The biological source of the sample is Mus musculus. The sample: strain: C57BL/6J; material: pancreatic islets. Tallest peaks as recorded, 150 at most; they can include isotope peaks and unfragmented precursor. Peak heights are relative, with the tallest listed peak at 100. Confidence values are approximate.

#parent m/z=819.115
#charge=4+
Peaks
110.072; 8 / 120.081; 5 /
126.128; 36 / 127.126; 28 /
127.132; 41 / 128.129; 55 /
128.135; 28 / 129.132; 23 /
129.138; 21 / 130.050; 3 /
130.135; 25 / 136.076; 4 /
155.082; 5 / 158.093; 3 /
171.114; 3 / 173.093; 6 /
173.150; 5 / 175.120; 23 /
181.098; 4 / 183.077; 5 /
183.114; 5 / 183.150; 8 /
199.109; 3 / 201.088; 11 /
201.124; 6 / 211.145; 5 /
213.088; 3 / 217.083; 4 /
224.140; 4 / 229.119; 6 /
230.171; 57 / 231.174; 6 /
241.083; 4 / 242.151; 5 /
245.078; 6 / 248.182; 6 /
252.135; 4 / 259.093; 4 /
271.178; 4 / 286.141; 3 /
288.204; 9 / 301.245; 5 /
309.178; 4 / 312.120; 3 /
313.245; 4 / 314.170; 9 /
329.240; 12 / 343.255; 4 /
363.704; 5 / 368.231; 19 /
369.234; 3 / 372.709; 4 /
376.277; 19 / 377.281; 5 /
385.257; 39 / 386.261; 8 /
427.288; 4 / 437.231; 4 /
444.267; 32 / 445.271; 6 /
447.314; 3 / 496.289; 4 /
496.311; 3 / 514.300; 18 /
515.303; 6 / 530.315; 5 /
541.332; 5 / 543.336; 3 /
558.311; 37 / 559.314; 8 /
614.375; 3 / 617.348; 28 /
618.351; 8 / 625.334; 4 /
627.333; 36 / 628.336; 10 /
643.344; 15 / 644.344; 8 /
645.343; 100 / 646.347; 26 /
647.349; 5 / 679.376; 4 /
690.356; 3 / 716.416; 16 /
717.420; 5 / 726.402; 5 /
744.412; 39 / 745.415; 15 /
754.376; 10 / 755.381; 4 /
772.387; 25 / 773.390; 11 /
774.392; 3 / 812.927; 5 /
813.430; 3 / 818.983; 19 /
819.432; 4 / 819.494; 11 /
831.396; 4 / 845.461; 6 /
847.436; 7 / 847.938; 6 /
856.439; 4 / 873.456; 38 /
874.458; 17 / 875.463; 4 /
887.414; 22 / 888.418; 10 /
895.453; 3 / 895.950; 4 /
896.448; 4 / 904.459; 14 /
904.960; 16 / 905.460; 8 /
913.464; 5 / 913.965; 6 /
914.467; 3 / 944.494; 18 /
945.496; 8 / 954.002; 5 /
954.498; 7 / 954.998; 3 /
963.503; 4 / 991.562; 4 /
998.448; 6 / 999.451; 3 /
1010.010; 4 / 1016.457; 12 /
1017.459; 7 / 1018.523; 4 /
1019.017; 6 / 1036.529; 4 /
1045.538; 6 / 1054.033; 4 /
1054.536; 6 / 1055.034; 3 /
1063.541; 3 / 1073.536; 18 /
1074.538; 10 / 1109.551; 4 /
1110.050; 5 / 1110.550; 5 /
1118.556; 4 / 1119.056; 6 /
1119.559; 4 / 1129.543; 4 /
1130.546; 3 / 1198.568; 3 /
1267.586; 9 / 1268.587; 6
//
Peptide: (+229.16)-VDNSVEAEVNS(+79.97)K(+229.16)S(+79.97)S(+79.97)LEDEEEPIR
ID confidence: 99%
Formula: C121[13C]8H214N31[15N]2O59P3 | Calculated monoisotopic mass: 3272.4182 Da | Intensity explained: 75% | Bond coverage: 17 of 22 | Protein match: G-protein coupled receptor-associated sorting protein 1 (Gprasp1, Q5U4C1) | Organism: Mus musculus | Order taken from the database: V9-S14
Labelled peaks: 175.120: y1, 288.204: y2, 385.257: y3, 514.300: y4, 643.344: y5, 772.387: y6, 887.414: y7, 1016.457: y8, 1129.543: y9, 329.240: b1, 444.267: b2, 558.311: b3, 645.343: b4, 744.412: b5, 873.456: b6, 944.494: b7, 1073.536: b8, 158.093: y1-NH3, 271.178: y2-NH3, 368.231: y3-NH3, 496.289: y4-H2O, 625.334: y5-H2O, 754.376: y6-H2O, 998.448: y8-H2O, 1198.568: y10-H3PO4, 627.333: b4-H2O, 726.402: b5-H2O, 301.245: a1, 530.315: a3, 617.348: a4, 716.416: a5, 845.461: a6, 1045.538: a8, 173.093: int. EA-CO, 183.077: int. EA-H2O, 183.150: int. PI-CO, 201.088: int. EA, 201.124: int. VE-CO, 211.145: int. PI, 217.083: int. ED-CO, 229.119: int. VE, 241.083: int. EE-H2O, 245.078: int. ED, 259.093: int. EE, 230.171: cleaved tag, 126.128: reporter ion, 127.126: reporter ion, 127.132: reporter ion, 128.129: reporter ion, 128.135: reporter ion, 129.132: reporter ion, 129.138: reporter ion, 130.135: reporter ion, 231.174: cleaved tag iso1, 369.234: y3-NH3 iso1, 386.261: y3 iso1, 445.271: b2 iso1, 515.303: y4 iso1, 559.314: b3 iso1, 618.351: a4 iso1, 628.336: b4-H2O iso1, 644.344: y5 iso1, 646.347: b4 iso1, 647.349: b4 iso2, 717.420: a5 iso1, 745.415: b5 iso1, 755.381: y6-H2O iso1, 773.390: y6 iso1, 774.392: y6 iso2, 874.458: b6 iso1, 875.463: b6 iso2, 888.418: y7 iso1, 945.496: b7 iso1, 999.451: y8-H2O iso1, 1017.459: y8 iso1, 1074.538: b8 iso1, 1130.546: y9 iso1